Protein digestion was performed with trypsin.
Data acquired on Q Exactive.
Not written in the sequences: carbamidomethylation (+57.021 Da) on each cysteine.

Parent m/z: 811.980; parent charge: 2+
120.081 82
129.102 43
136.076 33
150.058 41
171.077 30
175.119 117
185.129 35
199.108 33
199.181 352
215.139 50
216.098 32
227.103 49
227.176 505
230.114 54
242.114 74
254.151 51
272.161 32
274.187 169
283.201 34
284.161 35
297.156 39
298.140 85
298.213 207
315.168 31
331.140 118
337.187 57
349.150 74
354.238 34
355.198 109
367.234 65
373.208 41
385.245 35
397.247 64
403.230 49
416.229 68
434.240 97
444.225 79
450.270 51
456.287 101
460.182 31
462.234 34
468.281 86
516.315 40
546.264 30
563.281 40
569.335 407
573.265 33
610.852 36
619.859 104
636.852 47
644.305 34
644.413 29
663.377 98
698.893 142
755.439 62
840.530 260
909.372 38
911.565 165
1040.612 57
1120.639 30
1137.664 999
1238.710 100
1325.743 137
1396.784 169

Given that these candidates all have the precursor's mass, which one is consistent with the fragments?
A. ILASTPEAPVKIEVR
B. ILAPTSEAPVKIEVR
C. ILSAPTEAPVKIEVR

Final answer: A, ILASTPEAPVKIEVR.

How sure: 99%
Ions assigned:
y1: 175.119
int. LA: 185.129
int. TP: 199.108
a2: 199.181
int. PE: 227.103
b2: 227.176
int. LAS-H2O: 254.151
int. LAS: 272.161
y2: 274.187
int. PEA: 298.140
b3: 298.213
b4-H2O: 367.234
int. LAST: 373.208
b4: 385.245
y3: 403.230
y8²⁺: 456.287
b5-H2O: 468.281
y4: 516.315
y10²⁺: 569.335
y11-H2O²⁺: 610.852
y11²⁺: 619.859
y5: 644.413
y12²⁺: 663.377
y13²⁺: 698.893
y14²⁺: 755.439
y7: 840.530
y8: 911.565
y9: 1040.612
y10-NH3: 1120.639
y10: 1137.664
y11: 1238.710
y12: 1325.743
y13: 1396.784